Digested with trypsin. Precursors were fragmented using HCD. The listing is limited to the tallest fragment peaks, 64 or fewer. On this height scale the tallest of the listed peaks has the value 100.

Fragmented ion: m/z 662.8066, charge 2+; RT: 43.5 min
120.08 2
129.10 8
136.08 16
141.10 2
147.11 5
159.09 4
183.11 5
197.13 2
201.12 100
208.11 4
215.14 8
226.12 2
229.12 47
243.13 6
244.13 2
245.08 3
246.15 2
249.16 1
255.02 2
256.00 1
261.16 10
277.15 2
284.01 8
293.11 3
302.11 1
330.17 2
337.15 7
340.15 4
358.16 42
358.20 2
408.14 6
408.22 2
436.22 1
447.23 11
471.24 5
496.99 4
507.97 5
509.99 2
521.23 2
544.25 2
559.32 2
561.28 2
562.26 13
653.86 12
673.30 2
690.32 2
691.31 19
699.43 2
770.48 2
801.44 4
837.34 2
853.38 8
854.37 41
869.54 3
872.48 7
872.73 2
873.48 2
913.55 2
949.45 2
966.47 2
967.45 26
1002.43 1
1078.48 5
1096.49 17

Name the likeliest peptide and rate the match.
DLELYEN(deam)WNK
Certainty: 0.99

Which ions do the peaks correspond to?
y1 147.11 | y2 261.16 | y3 447.23 | y4 562.26 | y5 691.31 | y6 854.37 | y7 967.45 | y8 1096.49 | b2 229.12 | b3 358.16 | b4 471.24 | y1-18 129.10 | y2-17 244.13 | y4-18 544.25 | y5-18^2+ 337.15 | y6-17 837.34 | y8-18 1078.48 | b3-18 340.15 | a2 201.12 | a3 330.17 | LE-28 internal 215.14 | LE internal 243.13 | EN(deam) internal 245.08 | LY-28 internal 249.16 | LY internal 277.15 | YE internal 293.11 | N(deam)W internal 302.11 | YEN(deam) internal 408.14 | LYEN(deam) internal 521.23 | immonium Y 136.08 | immonium W 159.09